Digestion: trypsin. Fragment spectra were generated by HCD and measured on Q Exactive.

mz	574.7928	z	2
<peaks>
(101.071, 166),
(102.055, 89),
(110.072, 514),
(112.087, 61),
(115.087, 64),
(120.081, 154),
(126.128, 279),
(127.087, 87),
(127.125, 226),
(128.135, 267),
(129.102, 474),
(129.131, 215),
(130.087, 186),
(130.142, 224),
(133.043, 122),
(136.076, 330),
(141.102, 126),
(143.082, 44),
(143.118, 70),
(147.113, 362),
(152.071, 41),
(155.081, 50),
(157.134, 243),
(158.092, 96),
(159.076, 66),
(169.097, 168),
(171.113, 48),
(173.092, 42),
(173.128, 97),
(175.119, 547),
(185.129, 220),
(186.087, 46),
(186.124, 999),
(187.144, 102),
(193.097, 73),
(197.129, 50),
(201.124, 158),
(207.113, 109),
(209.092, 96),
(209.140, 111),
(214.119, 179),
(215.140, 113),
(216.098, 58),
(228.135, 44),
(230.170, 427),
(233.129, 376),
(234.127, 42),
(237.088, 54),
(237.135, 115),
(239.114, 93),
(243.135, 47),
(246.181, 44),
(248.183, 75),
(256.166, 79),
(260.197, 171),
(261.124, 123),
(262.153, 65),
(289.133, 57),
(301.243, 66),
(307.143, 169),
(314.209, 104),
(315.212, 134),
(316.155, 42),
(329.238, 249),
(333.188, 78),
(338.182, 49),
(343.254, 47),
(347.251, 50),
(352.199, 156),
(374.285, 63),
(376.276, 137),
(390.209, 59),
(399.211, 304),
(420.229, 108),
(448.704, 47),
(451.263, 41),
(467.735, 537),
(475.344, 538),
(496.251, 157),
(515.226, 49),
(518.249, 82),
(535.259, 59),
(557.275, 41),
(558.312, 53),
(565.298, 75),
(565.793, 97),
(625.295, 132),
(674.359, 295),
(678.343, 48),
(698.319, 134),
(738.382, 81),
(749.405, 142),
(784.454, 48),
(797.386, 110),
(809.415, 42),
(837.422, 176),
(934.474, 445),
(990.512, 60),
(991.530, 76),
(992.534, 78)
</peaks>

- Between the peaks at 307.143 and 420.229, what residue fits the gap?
  The match is leucine or isoleucine (L/I): gap 113.086, residue mass 113.084.

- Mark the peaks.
  110.072 Imm-H
129.102 y1-H2O
147.113 y1
136.076 Imm-Y
130.087 y1-NH3
307.143 y2
352.199 b3
698.319 y5
133.043 Imm-C(cam)
215.140 b2
797.386 y6
420.229 y3
187.144 a2
565.793 precursor-H2O²⁺
518.249 y8²⁺
535.259 y4
289.133 y2-H2O
197.129 b2-H2O
515.226 HVYD internal
338.182 THV internal
451.263 b4

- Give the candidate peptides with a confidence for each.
  LTHVYDLC[Carbamidomethyl]K - 99%